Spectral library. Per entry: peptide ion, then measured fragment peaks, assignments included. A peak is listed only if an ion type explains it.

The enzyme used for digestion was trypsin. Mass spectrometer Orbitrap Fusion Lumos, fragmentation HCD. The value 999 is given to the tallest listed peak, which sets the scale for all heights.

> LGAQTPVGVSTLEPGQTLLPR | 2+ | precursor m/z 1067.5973
143.1178 278 a2+
171.1127 185 b2+
175.1186 175 y1+
254.1493 172 PVG internal
272.1673 245 y2+
881.5171 999 y8+
1010.5789 229 y9+
1123.6436 177 y10+
1224.7014 197 y11+
1311.7275 624 y12+
1467.8185 474 y14+
1663.9406 804 y16+
Confidence: very strong, 99%

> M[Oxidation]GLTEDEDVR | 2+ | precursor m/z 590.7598
175.1188 201 y1+
177.0685 100 a2+
205.0637 343 b2+
215.1385 58 LT internal
254.1493 156 b3-CH4SO+
274.1870 695 y2+
290.1528 68 a3+
318.1474 326 b3+
389.2146 62 y3+
518.2549 140 y4+
633.2831 264 y5+
762.3231 274 y6+
863.3726 999 y7+
976.4556 170 y8+
1033.4775 208 y9+
Confidence: very strong, 99%

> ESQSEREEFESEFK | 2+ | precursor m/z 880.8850
120.0808 638 Imm-F
129.1023 465 y1-H2O+
130.0852 370 y1-NH3+
189.0859 168 a2+
199.0697 203 b2-H2O+
217.0809 233 b2+
276.1703 129 y2-H2O+
294.1802 999 y2+
405.2119 282 y3-H2O+
510.2544 270 y4+
846.3594 147 b7+
871.8783 317 p-H2O++
947.4103 113 a8+
957.3986 203 b8-H2O+
975.3931 423 b8+
1122.4681 199 b9+
1223.5144 270 a10+
1251.5073 602 b10+
1320.5422 177 b11-H2O+
1439.5811 764 a12+
1449.5673 216 b12-H2O+
1467.5947 902 b12+
Confidence: very strong, 98%

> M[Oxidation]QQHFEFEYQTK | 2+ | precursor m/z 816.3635
110.0707 472 Imm-H
129.1014 730 y1-H2O+
130.0854 332 y1-NH3+
136.0747 999 Imm-Y
147.1119 655 y1+
212.1025 236 b2-CH4SO+
230.1481 262 y2-H2O+
248.1592 692 y2+
276.1010 293 b2+
277.1178 242 FE internal
292.1266 330 YQ internal
404.1603 517 b3+
539.2763 497 y4+
668.3328 262 y5+
670.2983 420 y10-NH3++
944.4352 430 y7+
964.3849 319 b7+
1029.4435 585 b8-CH4SO+
1091.5051 558 y8+
1093.4507 595 b8+
1228.5758 399 y9+
Confidence: very strong, 99%